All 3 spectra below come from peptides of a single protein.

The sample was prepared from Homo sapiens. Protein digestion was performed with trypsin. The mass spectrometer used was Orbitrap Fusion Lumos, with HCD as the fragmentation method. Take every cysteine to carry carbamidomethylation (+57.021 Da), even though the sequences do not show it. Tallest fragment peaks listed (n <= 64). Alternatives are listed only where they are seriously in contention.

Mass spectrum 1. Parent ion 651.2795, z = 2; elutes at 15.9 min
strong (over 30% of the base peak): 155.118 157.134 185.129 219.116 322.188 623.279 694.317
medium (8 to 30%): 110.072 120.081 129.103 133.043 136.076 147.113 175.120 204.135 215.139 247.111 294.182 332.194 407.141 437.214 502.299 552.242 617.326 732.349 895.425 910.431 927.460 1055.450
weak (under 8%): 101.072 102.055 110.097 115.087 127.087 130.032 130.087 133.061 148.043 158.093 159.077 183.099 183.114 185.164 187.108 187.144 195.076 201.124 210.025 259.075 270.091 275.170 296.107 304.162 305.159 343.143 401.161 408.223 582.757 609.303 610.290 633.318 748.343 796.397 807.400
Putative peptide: M(+15.99)VCYDDGLGAGK
Conf.: 99%
Other possibilities: n/a
What each peak is:
y1-H2O: 129.103
y1-NH3: 130.087
immonium C(cam): 133.043
immonium Y: 136.076
y1: 147.113
b2-CH4SO: 183.114
y2-NH3: 187.108
y2: 204.135
a2: 219.116
b2: 247.111
y3: 275.170
y4: 332.194
b3-CH4SO: 343.143
b3: 407.141
y6: 502.299
y7: 617.326
y8: 732.349
y9: 895.425
y10: 1055.450

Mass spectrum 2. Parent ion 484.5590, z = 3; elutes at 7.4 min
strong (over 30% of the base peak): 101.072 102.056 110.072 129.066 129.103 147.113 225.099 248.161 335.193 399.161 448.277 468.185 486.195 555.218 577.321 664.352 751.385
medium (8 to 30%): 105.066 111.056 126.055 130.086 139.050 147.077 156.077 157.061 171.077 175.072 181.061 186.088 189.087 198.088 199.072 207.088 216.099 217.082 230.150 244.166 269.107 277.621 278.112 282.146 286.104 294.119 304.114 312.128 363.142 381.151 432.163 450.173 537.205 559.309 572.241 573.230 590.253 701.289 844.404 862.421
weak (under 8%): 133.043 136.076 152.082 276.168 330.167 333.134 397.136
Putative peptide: HSSSSSQSSEISTK
Conf.: 99%
Other possibilities: n/a
What each peak is:
immonium Q: 101.072
immonium E: 102.056
immonium H: 110.072
y1-H2O: 129.103
y1-NH3: 130.086
internal SS-CO: 147.077
y1: 147.113
internal SS-H2O: 157.061
internal ST-H2O: 171.077
internal SS: 175.072
internal ST: 189.087
internal SQ-H2O: 198.088
internal SE-H2O: 199.072
b2-H2O: 207.088
internal SQ: 216.099
internal SE: 217.082
b2: 225.099
y2-H2O: 230.150
y2: 248.161
b6-H2O++: 278.112
internal SSE-H2O: 286.104
b3-H2O: 294.119
internal SSE: 304.114
b3: 312.128
internal SEI: 330.167
y3: 335.193
b4-H2O: 381.151
b4: 399.161
y4: 448.277
b5-H2O: 468.185
b5: 486.195
b6-H2O: 555.218
y5-H2O: 559.309
b6: 573.230
y5: 577.321
y6: 664.352
b7: 701.289
y7: 751.385
y8-NH3: 862.421

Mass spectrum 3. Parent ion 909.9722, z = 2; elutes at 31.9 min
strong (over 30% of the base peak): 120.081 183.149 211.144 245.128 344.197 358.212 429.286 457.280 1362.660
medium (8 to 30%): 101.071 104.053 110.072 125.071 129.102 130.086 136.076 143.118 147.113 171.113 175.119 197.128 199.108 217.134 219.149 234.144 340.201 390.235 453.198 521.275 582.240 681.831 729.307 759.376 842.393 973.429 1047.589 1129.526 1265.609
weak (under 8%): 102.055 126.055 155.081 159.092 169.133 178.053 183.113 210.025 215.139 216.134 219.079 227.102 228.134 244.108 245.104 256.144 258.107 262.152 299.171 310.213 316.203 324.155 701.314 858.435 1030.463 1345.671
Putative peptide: LPFVPPEEEFIMGVSK
Conf.: 99%
Other possibilities: n/a
What each peak is:
immonium E: 102.055
immonium M: 104.053
immonium F: 120.081
y1-H2O: 129.102
y1-NH3: 130.086
y1: 147.113
internal VP-CO: 169.133
a2: 183.149
internal VP: 197.128
internal PE-CO: 199.108
b2: 211.144
y2-H2O: 216.134
internal PF-CO: 217.134
internal PE: 227.102
y2: 234.144
internal PF: 245.128
internal PPE: 324.155
b3-H2O: 340.201
internal PFV: 344.197
b3: 358.212
y4: 390.235
a4: 429.286
internal PPEE: 453.198
b4: 457.280
y5: 521.275
internal PPEEE: 582.240
y12++: 681.831
internal PPEEEF: 729.307
y11: 1265.609
y12: 1362.660

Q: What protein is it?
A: Integrin beta-1-binding protein 1 (ITGB1BP1, O14713).

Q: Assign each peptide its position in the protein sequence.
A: HSSSSSQSSEISTK (9-22), LPFVPPEEEFIMGVSK (101-116), MVCYDDGLGAGK (141-152).

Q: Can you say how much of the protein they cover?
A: The coverage comes to 42 of 200 residues, or 21%.